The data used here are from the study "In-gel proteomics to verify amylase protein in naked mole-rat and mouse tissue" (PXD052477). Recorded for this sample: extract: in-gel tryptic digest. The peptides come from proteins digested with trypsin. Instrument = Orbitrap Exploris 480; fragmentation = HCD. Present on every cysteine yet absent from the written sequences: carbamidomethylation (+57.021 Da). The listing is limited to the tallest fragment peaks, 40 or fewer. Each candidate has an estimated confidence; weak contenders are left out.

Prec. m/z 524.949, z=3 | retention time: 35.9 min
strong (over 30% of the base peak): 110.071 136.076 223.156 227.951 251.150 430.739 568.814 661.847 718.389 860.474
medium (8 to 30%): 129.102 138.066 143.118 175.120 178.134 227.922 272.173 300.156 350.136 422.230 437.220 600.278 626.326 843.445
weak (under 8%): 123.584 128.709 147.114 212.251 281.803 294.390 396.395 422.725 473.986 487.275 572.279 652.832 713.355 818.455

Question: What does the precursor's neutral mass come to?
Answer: A neutral mass of 1571.825 Da follows from (m/z − 1.00728) × 3.

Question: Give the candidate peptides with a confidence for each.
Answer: HIADYLPTYARPR (prob. 99%)

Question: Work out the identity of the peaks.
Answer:
110.071,immonium H
136.076,immonium Y
175.120,y1
223.156,a2
251.150,b2
272.173,y2
300.156,internal-IAD
350.136,internal-ADY
422.230,y7-NH3^2+
430.739,y7^2+
437.220,b4
487.275,y8^2+
568.814,y9^2+
572.279,a5
600.278,b5
626.326,y10^2+
652.832,y11-H2O^2+
661.847,y11^2+
713.355,b6
718.389,y12^2+
843.445,y7-NH3
860.474,y7

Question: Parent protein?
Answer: long-chain-fatty-acid--CoA ligase (Slc27a2, A0AAX6NRP6, Heterocephalus glaber), residues 544 to 556.

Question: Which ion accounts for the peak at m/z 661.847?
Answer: m/z 661.847 is due to y11^2+, that is, the last 11 residues (ADYLPTYARPR), charge 2+.

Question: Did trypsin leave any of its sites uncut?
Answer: No missed sites.